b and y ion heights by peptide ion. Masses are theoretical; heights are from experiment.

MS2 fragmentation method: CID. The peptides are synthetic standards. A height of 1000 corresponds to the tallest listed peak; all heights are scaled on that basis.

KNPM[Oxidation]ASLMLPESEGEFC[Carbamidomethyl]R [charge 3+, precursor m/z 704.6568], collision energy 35
m_z: 241.613 intensity: 14 ann: y3++
m_z: 243.145 intensity: 85 ann: b2+
m_z: 323.155 intensity: 42 ann: b6++
m_z: 334.645 intensity: 42 ann: y5++
m_z: 335.150 intensity: 99 ann: y2+
m_z: 340.198 intensity: 42 ann: b3+
m_z: 379.697 intensity: 28 ann: b7++
m_z: 399.166 intensity: 42 ann: y6++
m_z: 442.682 intensity: 99 ann: y7++
m_z: 445.217 intensity: 197 ann: b8++
m_z: 482.218 intensity: 253 ann: y3+
m_z: 487.233 intensity: 127 ann: b4+
m_z: 501.759 intensity: 423 ann: b9++
m_z: 507.203 intensity: 113 ann: y8++
m_z: 550.286 intensity: 155 ann: b10++
m_z: 555.730 intensity: 1000 ann: y9++
m_z: 558.270 intensity: 155 ann: b5+
m_z: 611.261 intensity: 296 ann: y4+
m_z: 612.272 intensity: 578 ann: y10++
m_z: 614.807 intensity: 296 ann: b11++
m_z: 645.302 intensity: 239 ann: b6+
m_z: 658.323 intensity: 380 ann: b12++
m_z: 668.282 intensity: 916 ann: y5+
m_z: 677.792 intensity: 634 ann: y11++
m_z: 722.844 intensity: 296 ann: b13++
m_z: 734.334 intensity: 70 ann: y12++
m_z: 751.355 intensity: 253 ann: b14++
m_z: 758.387 intensity: 141 ann: b7+
m_z: 777.850 intensity: 127 ann: y13++
m_z: 797.325 intensity: 380 ann: y6+
m_z: 813.369 intensity: 169 ann: y14++
m_z: 815.876 intensity: 408 ann: b15++
m_z: 884.357 intensity: 310 ann: y7+
m_z: 886.886 intensity: 225 ann: y15++
m_z: 889.427 intensity: 591 ann: b8+
m_z: 935.413 intensity: 465 ann: y16++
m_z: 969.426 intensity: 310 ann: b17++
m_z: 992.434 intensity: 605 ann: y17++
m_z: 1002.511 intensity: 704 ann: b9+
m_z: 1013.399 intensity: 211 ann: y8+
m_z: 1099.564 intensity: 70 ann: b10+
m_z: 1110.452 intensity: 718 ann: y9+
m_z: 1223.536 intensity: 85 ann: y10+
m_z: 1228.606 intensity: 14 ann: b11+

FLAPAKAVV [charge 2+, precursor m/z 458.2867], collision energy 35
m_z: 261.160 intensity: 700 ann: b2+
m_z: 288.192 intensity: 10 ann: y3+
m_z: 292.692 intensity: 40 ann: y6++
m_z: 328.211 intensity: 150 ann: y7++
m_z: 332.197 intensity: 490 ann: b3+
m_z: 399.747 intensity: 260 ann: b8++
m_z: 487.324 intensity: 10 ann: y5+
m_z: 584.377 intensity: 830 ann: y6+
m_z: 628.382 intensity: 10 ann: b6+
m_z: 655.414 intensity: 1000 ann: y7+
m_z: 699.419 intensity: 50 ann: b7+
m_z: 768.498 intensity: 10 ann: y8+
m_z: 798.487 intensity: 360 ann: b8+

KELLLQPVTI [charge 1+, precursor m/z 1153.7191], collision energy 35
m_z: 371.229 intensity: 30 ann: b3+
m_z: 429.271 intensity: 90 ann: y4+
m_z: 484.313 intensity: 60 ann: b4+
m_z: 557.329 intensity: 80 ann: y5+
m_z: 597.397 intensity: 170 ann: b5+
m_z: 670.413 intensity: 20 ann: y6+
m_z: 725.456 intensity: 1000 ann: b6+
m_z: 783.497 intensity: 20 ann: y7+
m_z: 822.508 intensity: 60 ann: b7+
m_z: 896.582 intensity: 30 ann: y8+
m_z: 921.577 intensity: 450 ann: b8+
m_z: 1022.624 intensity: 450 ann: b9+
m_z: 1025.624 intensity: 10 ann: y9+

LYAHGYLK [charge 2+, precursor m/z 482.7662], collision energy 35
m_z: 147.113 intensity: 40 ann: y1+
m_z: 260.197 intensity: 50 ann: y2+
m_z: 277.155 intensity: 270 ann: b2+
m_z: 309.174 intensity: 50 ann: y5++
m_z: 344.692 intensity: 270 ann: y6++
m_z: 348.192 intensity: 70 ann: b3+
m_z: 409.713 intensity: 20 ann: b7++
m_z: 423.260 intensity: 30 ann: y3+
m_z: 426.224 intensity: 350 ann: y7++
m_z: 542.272 intensity: 30 ann: b5+
m_z: 617.341 intensity: 270 ann: y5+
m_z: 688.378 intensity: 1000 ann: y6+
m_z: 705.336 intensity: 60 ann: b6+
m_z: 818.420 intensity: 180 ann: b7+
m_z: 851.441 intensity: 90 ann: y7+

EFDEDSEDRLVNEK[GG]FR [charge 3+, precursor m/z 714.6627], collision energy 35
m_z: 277.118 intensity: 30 ann: b2+
m_z: 322.187 intensity: 120 ann: y2+
m_z: 347.188 intensity: 20 ann: y4++
m_z: 404.209 intensity: 130 ann: y5++
m_z: 453.743 intensity: 60 ann: y6++
m_z: 510.285 intensity: 30 ann: y7++
m_z: 521.188 intensity: 20 ann: b4+
m_z: 562.212 intensity: 20 ann: b9++
m_z: 564.325 intensity: 170 ann: y3+
m_z: 588.336 intensity: 250 ann: y8++
m_z: 618.754 intensity: 50 ann: b10++
m_z: 636.215 intensity: 30 ann: b5+
m_z: 645.849 intensity: 300 ann: y9++
m_z: 668.289 intensity: 100 ann: b11++
m_z: 693.368 intensity: 220 ann: y4+
m_z: 753.887 intensity: 570 ann: y11++
m_z: 789.831 intensity: 30 ann: b13++
m_z: 807.411 intensity: 1000 ann: y5+
m_z: 811.400 intensity: 870 ann: y12++
m_z: 875.921 intensity: 260 ann: y13++
m_z: 906.479 intensity: 130 ann: y6+
m_z: 933.435 intensity: 280 ann: y14++
m_z: 967.316 intensity: 20 ann: b8+
m_z: 984.435 intensity: 10 ann: b15++
m_z: 1006.969 intensity: 20 ann: y15++
m_z: 1019.563 intensity: 30 ann: y7+
m_z: 1236.501 intensity: 10 ann: b10+